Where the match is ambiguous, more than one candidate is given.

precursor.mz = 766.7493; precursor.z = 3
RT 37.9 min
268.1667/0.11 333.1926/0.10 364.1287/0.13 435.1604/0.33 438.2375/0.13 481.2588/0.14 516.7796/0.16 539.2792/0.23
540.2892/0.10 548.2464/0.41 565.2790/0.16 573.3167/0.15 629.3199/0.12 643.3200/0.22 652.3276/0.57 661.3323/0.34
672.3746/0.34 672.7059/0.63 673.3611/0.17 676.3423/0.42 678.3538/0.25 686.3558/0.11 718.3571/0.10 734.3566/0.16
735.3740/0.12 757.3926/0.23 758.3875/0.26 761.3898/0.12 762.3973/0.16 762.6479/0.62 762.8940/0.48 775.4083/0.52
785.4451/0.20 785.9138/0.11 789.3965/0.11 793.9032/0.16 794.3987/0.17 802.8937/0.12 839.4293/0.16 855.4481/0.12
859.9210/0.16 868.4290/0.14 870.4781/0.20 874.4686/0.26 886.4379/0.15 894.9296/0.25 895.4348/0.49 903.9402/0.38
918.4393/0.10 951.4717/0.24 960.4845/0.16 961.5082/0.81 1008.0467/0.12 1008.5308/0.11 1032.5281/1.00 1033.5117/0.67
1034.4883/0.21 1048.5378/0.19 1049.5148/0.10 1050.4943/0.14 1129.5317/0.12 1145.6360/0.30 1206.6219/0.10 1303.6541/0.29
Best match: LATLVTDAPLPGTSSLEDLAWK
Conf.: 0.90
Molecular formula: C104H168N24O34
Calculated mass: 2297.2155 Da
Error: +4.6 ppm
Share of listed intensity explained: 21%
Cleavages seen: 8 of 21
Order taken from the database: L1-A8, P9-L10, G12-T13, E17-A20, W21-K22
Assignments:
268.1667 → b3-H2O
333.1926 → y2
481.2588 → y8^2
643.3200 → y12-H2O^2
652.3276 → y12^2
757.3926 → y14^2
761.3898 → y6
785.4451 → b8
874.4686 → y7
961.5082 → y8
1048.5378 → y9
1206.6219 → y11
1303.6541 → y12
Probably co-isolated: QHDALLGAEDPKLSEMALLASVVHTYQK [z=4] - y3 438.2375, b5 565.2790, y5 676.3423, b10 1050.4943, y10 1145.6360

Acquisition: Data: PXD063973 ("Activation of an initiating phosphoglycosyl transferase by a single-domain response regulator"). The sample is from Myxococcus xanthus DK 1622. Sample details: strain: DK1622 background; material: cells. Digestion was done with trypsin. How were the spectra acquired? On Orbitrap Exploris 480, using HCD.